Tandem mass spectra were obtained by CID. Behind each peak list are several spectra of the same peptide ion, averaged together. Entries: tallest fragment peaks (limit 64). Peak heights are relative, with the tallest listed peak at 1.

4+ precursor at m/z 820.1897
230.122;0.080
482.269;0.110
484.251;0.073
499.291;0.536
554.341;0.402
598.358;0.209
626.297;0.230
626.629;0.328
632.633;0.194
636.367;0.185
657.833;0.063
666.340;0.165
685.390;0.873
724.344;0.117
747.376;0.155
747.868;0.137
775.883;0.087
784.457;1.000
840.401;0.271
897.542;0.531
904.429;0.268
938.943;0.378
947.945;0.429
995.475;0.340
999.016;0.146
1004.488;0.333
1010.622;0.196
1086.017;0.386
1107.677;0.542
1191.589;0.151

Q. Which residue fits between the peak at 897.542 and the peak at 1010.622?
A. The gap amounts to 113.080; the matching residue is leucine or isoleucine (L/I) at residue mass 113.084.

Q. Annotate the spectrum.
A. 499.291 y4; 598.358 y5 +V; 685.390 y6 +S; 784.457 y7 +V; 897.542 y8 +I; 1010.622 y9 +L; 1107.677 y10 +P; 554.341 y10^2; 484.251 b9^2; 747.376 b13^2; 775.883 b14^2 +G; 840.401 b15^2 +E; 904.429 b16^2 +Q; 947.945 b17^2 +S; 1004.488 b18^2 +L; 1086.017 b19^2 +Y; 724.344 b19^3; 482.269 y4-NH3; 938.943 b17-H2O^2; 995.475 b18-H2O^2; 747.868 b13^2+i

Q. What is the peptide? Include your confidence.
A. VPLHGTPHQVTYYGEQSLYPLIVSVPQVR
Probability: 99%